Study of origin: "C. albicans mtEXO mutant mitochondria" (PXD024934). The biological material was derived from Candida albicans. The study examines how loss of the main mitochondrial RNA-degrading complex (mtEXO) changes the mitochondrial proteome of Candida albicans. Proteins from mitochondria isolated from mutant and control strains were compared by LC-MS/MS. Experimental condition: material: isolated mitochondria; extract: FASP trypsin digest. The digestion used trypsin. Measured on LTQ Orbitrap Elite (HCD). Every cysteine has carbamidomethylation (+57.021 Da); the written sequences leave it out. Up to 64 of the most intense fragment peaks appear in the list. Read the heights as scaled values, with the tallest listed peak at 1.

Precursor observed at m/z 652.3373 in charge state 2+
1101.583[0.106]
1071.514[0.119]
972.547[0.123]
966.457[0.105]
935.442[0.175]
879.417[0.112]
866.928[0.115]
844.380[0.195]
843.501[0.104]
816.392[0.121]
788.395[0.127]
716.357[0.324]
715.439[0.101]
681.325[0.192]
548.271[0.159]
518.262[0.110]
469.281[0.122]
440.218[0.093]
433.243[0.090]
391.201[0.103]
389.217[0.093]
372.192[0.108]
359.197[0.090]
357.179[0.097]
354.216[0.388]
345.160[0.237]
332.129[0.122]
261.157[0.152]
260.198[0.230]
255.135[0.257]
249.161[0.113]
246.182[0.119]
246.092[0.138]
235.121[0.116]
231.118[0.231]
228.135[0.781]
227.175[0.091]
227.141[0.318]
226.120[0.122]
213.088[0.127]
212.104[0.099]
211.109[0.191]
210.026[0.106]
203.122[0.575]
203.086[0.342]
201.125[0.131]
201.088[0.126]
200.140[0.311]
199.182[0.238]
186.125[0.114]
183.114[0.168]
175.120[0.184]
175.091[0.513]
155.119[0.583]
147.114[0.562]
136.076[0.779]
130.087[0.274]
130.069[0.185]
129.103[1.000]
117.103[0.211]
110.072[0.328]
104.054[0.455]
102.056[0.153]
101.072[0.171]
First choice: MAEEQENLVLK (99%)
Mods: none
Formula: C55H94N14O20S
Calculated monoisotopic mass: 1302.6490 Da
Share of listed intensity explained: 30%
Neutral mass: 1302.660 Da
Peptide ends: one end was not made by the enzyme
Peak annotations: 147.114 [y1] | 260.198 [y2] | 715.439 [y6] | 843.501 [y7] | 972.547 [y8] | 1101.583 [y9] | 203.086 [b2] | 332.129 [b3] | 129.103 [y1-H2O] | 130.087 [y1-NH3] | 175.091 [a2] | 357.179 [internal-ENL] | 101.072 [Q immonium] | 102.056 [E immonium] | 104.054 [M immonium]